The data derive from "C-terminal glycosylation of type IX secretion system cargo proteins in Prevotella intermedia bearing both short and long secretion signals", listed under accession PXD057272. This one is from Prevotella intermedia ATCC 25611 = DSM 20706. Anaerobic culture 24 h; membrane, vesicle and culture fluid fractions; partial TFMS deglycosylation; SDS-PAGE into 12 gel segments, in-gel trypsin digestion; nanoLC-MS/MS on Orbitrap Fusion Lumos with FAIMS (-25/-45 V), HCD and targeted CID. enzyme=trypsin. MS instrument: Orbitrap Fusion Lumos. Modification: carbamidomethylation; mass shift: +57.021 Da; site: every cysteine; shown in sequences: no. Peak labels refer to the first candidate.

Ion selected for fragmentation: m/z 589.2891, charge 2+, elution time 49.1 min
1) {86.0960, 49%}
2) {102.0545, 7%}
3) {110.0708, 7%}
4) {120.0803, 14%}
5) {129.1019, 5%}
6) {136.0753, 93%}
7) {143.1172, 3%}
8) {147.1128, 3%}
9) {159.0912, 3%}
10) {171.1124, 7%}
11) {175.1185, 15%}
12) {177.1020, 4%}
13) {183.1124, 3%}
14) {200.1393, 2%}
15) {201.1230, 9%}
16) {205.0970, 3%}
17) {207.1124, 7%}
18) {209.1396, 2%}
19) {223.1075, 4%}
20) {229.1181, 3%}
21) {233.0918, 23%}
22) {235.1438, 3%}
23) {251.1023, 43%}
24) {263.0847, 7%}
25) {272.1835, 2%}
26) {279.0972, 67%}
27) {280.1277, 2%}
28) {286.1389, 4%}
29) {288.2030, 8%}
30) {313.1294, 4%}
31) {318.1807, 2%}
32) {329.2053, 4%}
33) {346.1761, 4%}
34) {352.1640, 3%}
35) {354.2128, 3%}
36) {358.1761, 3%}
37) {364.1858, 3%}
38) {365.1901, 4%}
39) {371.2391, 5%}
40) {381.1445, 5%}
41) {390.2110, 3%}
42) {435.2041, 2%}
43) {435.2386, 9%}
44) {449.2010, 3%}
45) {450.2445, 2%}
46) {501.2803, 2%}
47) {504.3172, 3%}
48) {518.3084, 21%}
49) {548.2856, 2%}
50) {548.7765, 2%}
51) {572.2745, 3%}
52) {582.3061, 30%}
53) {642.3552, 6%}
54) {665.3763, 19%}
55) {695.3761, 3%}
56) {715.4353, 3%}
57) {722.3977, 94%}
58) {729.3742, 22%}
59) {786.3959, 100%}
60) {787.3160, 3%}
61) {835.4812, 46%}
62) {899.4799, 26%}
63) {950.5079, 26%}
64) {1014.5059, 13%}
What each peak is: 175.1185 is y1 +R; 288.2030 is y2 +L; 435.2386 is y3 +M[Oxidation]; 582.3061 is y4 +F; 729.3742 is y5 +F; 365.1901 is y5^2; 786.3959 is y6 +G; 899.4799 is y7 +I; 450.2445 is y7^2; 1014.5059 is y8 +D; 279.0972 is b2 +YD; 449.2010 is b4 +IG; 371.2391 is y3-CH4SO; 518.3084 is y4-CH4SO; 665.3763 is y5-CH4SO; 722.3977 is y6-CH4SO; 835.4812 is y7-CH4SO; 950.5079 is y8-CH4SO; 251.1023 is a2; 364.1858 is a3; 143.1172 is internal IG-CO; 171.1124 is internal IG; 177.1020 is internal GF-CO; 201.1230 is internal DI-CO; 205.0970 is internal GF; 229.1181 is internal DI; 286.1389 is internal DIG; 318.1807 is internal IGF; 352.1640 is internal GFF; 86.0960 is imm. L/I; 120.0803 is imm. F; 136.0753 is imm. Y
Hits:
1. YDIGFFM[Oxidation]LR (0.99)
Modifications: oxidation on M7 | Elemental formula: C56H80N12O14S | Theoretical neutral mass: 1176.5638 Da | Matched intensity: 85% | Measured neutral mass: 1176.564 Da | Residues the ladder does not order: none